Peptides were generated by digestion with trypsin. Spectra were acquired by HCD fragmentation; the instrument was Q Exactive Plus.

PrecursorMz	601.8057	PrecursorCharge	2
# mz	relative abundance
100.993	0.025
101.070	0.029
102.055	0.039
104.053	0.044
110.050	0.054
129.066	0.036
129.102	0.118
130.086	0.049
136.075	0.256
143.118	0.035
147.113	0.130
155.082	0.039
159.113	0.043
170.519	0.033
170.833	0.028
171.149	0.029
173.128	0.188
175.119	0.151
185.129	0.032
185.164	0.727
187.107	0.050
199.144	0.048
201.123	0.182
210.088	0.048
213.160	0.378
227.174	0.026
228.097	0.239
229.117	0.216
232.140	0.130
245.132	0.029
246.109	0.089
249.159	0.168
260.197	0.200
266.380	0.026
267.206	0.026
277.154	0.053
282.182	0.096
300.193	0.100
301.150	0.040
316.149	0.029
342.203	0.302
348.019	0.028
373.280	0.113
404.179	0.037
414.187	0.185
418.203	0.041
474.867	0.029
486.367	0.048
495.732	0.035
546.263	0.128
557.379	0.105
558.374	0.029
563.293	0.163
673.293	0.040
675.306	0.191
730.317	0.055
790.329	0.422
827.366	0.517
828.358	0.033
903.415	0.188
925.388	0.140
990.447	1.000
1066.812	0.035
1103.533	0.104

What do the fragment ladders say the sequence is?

The precursor's neutral mass is 1201.597 Da, given m/z 601.8057 and charge 2+.

From the C-terminus, the y series, with water plus one proton (19.018) as its origin:
y1 175.119: +156.101 = R
y3 418.203: +243.084 = a gap that fits D + Q, or E + N, or G + W (order open)
y4 546.263: +128.060 = Q
y5 675.306: +129.043 = E
y6 790.329: +115.023 = D
y7 903.415: +113.086 = L/I
y8 990.447: +87.032 = S
y9 1103.533: +113.086 = L/I
Delta mass, final y ion to intact peptide (MH+): 99.07 = V

b series, N-terminal end first, starting from the mass of a proton (1.007):
b2 213.160: +212.153 = a gap that fits L/I + V (order open)
b3 300.193: +87.033 = S

Combined: VLSLDEQ[243.084 Da]R. These steps give only the mass of each gap. L stands for leucine or isoleucine, which have the same mass.

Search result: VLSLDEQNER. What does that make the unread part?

The gap of 243.084 is NE, calculated 243.086.
Its calculated mass is 1201.594 Da, and the precursor gives 1201.597.

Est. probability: 0.99
Annotated peaks:
m/z 101.070: imm Q
m/z 102.055: imm E
m/z 173.128: int(LS-CO)
m/z 175.119: y1
m/z 185.164: a2
m/z 201.123: int(LS)
m/z 213.160: b2
m/z 229.117: int(LD)
m/z 282.182: b3-H2O
m/z 300.193: b3
m/z 316.149: int(SLD)
m/z 418.203: y3
m/z 495.732: y8++
m/z 546.263: y4
m/z 675.306: y5
m/z 790.329: y6
m/z 903.415: y7
m/z 990.447: y8
m/z 1103.533: y9